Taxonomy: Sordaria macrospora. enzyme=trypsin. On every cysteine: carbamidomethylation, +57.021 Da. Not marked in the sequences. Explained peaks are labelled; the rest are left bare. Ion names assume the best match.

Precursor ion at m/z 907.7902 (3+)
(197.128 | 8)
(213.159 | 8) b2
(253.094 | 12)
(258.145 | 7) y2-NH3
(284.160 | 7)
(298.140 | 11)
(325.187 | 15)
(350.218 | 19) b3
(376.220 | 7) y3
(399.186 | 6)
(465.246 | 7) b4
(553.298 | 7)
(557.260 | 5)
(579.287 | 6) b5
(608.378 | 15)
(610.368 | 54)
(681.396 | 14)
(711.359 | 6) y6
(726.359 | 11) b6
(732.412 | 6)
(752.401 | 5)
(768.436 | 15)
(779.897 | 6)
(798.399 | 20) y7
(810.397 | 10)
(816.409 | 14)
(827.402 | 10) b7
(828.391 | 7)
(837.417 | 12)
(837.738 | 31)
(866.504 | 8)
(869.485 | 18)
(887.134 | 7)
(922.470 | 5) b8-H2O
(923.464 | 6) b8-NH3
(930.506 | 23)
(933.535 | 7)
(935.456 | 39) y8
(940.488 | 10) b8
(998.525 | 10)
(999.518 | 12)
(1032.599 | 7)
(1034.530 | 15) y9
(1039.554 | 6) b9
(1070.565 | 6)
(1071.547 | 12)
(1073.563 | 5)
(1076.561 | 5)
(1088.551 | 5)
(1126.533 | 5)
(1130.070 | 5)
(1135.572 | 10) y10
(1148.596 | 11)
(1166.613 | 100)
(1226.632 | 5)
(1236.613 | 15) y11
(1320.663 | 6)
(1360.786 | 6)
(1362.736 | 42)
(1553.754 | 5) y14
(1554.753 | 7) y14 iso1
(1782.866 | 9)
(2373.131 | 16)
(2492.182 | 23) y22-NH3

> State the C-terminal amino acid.
K (lysine).

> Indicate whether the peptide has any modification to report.
Affirmative: oxidation on M13.

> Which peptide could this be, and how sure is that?
VIHDNFTIVEGLM(ox)TTVHSYTATQK
Conf.: almost certain
Likely interfering peptide: LVAPVQPVEVQQAPVPAETSAPPQIR [z=3] - b6 608.38, y5 610.37, y7 768.44, y8 869.49, b9 933.54, y9 998.53, y11 1166.61, y13 1362.74